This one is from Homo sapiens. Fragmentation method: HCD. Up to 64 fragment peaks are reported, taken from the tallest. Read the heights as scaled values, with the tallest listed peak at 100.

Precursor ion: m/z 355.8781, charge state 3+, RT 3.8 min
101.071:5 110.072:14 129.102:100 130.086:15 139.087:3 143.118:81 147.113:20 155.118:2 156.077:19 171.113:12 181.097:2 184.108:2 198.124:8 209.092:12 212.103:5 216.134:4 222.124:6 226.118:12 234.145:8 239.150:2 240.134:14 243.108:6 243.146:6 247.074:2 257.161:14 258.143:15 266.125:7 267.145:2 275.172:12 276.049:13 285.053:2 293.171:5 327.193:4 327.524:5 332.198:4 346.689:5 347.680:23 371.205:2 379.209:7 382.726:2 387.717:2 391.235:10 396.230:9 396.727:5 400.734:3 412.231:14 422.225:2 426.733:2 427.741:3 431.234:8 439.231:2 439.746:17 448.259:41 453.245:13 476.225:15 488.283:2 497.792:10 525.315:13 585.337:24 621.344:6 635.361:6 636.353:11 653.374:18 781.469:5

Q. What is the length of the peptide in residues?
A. 9 residues long.

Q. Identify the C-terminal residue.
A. Lysine, written K.

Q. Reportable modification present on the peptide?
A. No.

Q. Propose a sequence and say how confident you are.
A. AVNKQLHQK - 99%

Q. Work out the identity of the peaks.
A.
  101.071 immonium Q
  110.072 immonium H
  129.102 y1-H2O
  130.086 y1-NH3
  143.118 a2
  147.113 y1
  171.113 b2
  198.124 b4-H2O(2+)
  243.146 NK internal
  257.161 a3
  258.143 y2-NH3
  266.125 HQ internal
  267.145 b3-H2O
  275.172 y2
  327.193 y5(2+)
  332.198 y8(3+)
  371.205 NKQ internal
  379.209 QLH internal
  382.726 y6-NH3(2+)
  387.717 b7-NH3(2+)
  391.235 y6(2+)
  396.230 b7(2+)
  412.231 y3
  439.746 y7-NH3(2+)
  448.259 y7(2+)
  497.792 y8(2+)
  525.315 y4
  636.353 y5-NH3
  653.374 y5
  781.469 y6